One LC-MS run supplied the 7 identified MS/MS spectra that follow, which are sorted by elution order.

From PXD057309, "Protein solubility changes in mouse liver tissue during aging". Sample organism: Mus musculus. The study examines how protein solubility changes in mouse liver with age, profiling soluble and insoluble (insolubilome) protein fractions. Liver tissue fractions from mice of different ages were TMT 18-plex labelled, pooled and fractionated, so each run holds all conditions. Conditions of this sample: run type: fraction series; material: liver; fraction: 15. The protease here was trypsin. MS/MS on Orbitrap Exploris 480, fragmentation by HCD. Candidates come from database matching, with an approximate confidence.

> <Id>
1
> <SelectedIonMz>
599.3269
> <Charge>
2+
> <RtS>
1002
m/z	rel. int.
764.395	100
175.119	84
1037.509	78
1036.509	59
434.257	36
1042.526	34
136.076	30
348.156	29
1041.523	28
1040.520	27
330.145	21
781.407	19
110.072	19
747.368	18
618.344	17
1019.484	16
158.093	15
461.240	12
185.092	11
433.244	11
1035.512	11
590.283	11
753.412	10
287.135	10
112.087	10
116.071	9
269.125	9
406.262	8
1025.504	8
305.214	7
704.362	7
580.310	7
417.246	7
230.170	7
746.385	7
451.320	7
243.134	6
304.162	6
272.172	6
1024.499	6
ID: (tmtpro)-EPSYLER
Chance of being right: 99%
Precursor mass error: +2.5 ppm | Bonds covered: 5 of 6 | From protein: WD repeat-containing protein 18 (Wdr18, Q4VBE8)
Peak identities:
mz,ion
112.087,imm(R-NH3)
136.076,imm(Y)
158.093,y1-NH3
175.119,y1
185.092,int. PS
243.134,int. LE
287.135,y2-NH3
304.162,y2
305.214,cleaved tag
330.145,int. PSY-H2O
348.156,int. PSY
406.262,a1
417.246,y3
434.257,b1
461.240,int. PSYL
580.310,y4
590.283,int. PSYLE
618.344,b3
746.385,y6-H2O
747.368,y6-NH3
753.412,a4
764.395,y6
781.407,b4

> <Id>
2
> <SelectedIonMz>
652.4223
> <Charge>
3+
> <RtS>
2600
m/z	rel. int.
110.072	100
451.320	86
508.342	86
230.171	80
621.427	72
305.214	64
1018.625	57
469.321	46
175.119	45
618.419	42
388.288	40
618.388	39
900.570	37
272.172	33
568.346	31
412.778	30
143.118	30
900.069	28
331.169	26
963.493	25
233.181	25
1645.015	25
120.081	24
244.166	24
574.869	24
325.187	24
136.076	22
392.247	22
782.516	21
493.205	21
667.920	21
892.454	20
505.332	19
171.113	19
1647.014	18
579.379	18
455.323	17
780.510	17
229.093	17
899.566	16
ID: (tmtpro)-SK(tmtpro)LPNSVLGK(tmtpro)
Chance of being right: 99%
Precursor mass error: +2.8 ppm | Bonds covered: 8 of 9
Peak identities:
mz,ion
305.214,cleaved tag
325.187,int. LPN
392.247,b1
412.778,b2++
451.320,y1
469.321,b3++
508.342,y2
574.869,b5++
618.388,b6++
621.427,y3
667.920,b7++
782.516,y9++
1018.625,y7

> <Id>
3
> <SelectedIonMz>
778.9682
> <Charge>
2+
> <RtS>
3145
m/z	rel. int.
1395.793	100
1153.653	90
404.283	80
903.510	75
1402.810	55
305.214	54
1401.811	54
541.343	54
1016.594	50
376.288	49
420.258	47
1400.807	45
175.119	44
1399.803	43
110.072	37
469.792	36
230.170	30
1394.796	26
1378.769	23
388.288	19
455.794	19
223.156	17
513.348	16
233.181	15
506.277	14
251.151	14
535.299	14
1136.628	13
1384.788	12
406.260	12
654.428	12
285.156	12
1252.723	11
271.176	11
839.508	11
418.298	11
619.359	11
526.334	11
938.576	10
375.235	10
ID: (tmtpro)-VHIGQVIMSIR
Chance of being right: 99%
Precursor mass error: +1.6 ppm | Bonds covered: 8 of 10
Peak identities:
mz,ion
110.072,imm(H)
175.119,y1
223.156,int. HI-CO
251.151,int. HI
271.176,y2-NH3
285.156,int. GQV
305.214,cleaved tag
375.235,y3
376.288,a1
404.283,b1
420.258,b5++
469.792,b6++
506.277,y4
513.348,a2
526.334,b7++
541.343,b2
619.359,y5
654.428,b3
839.508,b5
903.510,y8
938.576,b6
1016.594,y9
1136.628,y10-NH3
1153.653,y10

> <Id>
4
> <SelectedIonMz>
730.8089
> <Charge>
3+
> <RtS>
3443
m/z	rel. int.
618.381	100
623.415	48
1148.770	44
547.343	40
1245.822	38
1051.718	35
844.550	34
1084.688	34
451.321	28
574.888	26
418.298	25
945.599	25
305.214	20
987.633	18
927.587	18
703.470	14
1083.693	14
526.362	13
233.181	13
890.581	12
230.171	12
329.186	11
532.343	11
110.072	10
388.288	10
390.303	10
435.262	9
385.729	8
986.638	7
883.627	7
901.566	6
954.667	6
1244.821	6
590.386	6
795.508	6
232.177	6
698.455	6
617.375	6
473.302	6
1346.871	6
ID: (tmtpro)-LEAIITPPPAK(tmtpro)K(tmtpro)
Chance of being right: 99%
Precursor mass error: +3.6 ppm | Bonds covered: 10 of 11 | From protein: Core histone macro-H2A.1 (Macroh2a1, Q9QZQ8)
Peak identities:
mz,ion
305.214,cleaved tag
390.303,a1
418.298,b1
451.321,y1
526.362,y4++
547.343,b2
574.888,y5++
590.386,a3
618.381,b3
623.415,y6++
698.455,int. PPAK(tmtpro)
795.508,int. PPPAK(tmtpro)
844.550,b5
883.627,y2
927.587,b6-H2O
945.599,b6
954.667,y3
1051.718,y4
1148.770,y5
1245.822,y6
1346.871,y7

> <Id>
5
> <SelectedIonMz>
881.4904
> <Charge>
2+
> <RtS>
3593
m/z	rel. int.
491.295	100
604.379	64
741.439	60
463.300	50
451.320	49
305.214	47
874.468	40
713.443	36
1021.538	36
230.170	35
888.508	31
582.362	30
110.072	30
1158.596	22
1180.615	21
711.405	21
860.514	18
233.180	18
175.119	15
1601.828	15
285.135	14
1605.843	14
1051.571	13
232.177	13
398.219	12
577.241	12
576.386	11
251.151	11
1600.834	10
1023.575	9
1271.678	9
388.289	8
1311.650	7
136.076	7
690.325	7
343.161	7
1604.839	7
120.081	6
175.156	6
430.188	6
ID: (tmtpro)-WLHFYEMK(tmtpro)
Chance of being right: 99%
Precursor mass error: +5.3 ppm | Bonds covered: 7 of 7
Peak identities:
mz,ion
110.072,imm(H)
120.081,imm(F)
136.076,imm(Y)
251.151,int. LH
285.135,int. HF
305.214,cleaved tag
398.219,int. LHF
451.320,y1
463.300,a1
491.295,b1
576.386,a2
577.241,int. HFYE
582.362,y2
604.379,b2
711.405,y3
713.443,a3
741.439,b3
860.514,a4
874.468,y4
888.508,b4
1021.538,y5
1023.575,a5
1051.571,b5
1158.596,y6
1180.615,b6
1271.678,y7
1311.650,b7

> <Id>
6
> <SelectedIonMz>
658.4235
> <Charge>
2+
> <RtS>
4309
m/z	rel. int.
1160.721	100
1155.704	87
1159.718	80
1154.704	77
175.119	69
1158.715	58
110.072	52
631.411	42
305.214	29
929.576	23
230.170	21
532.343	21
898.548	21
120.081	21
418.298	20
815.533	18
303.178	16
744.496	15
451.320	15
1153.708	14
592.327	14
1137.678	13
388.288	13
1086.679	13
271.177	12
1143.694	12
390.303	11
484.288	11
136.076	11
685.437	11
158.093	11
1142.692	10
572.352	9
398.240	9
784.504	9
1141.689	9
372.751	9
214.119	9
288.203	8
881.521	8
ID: (tmtpro)-LNVLANVIR
Chance of being right: 99%
Precursor mass error: +1.2 ppm | Bonds covered: 8 of 8
Peak identities:
mz,ion
158.093,y1-NH3
175.119,y1
271.177,y2-NH3
288.203,y2
305.214,cleaved tag
390.303,a1
398.240,int. NVLA
418.298,b1
484.288,y4-NH3
532.343,b2
572.352,y5
631.411,b3
685.437,y6
744.496,b4
784.504,y7
815.533,b5
881.521,y8-NH3
898.548,y8
929.576,b6

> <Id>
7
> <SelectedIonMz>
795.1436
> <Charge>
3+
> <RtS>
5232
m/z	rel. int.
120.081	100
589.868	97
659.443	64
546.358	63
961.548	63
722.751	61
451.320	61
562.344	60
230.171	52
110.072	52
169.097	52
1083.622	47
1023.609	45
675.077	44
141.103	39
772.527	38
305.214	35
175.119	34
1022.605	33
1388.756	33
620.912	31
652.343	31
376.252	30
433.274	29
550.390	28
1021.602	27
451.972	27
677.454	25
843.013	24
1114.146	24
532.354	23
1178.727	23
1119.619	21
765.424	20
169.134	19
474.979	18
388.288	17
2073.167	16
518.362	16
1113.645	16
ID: (tmtpro)-AGLILFGNDDRMLLVK(tmtpro)
Chance of being right: 99%
Precursor mass error: +5.7 ppm | Bonds covered: 9 of 15 | From protein: Cytosolic 10-formyltetrahydrofolate dehydrogenase (Aldh1l1, Q8R0Y6)
Peak identities:
mz,ion
120.081,imm(F)
305.214,cleaved tag
376.252,b1
433.274,b2
451.320,y1
518.362,a3
532.354,y6++
546.358,b3
550.390,y2
589.868,y7++
659.443,b4
772.527,b5
1178.727,y7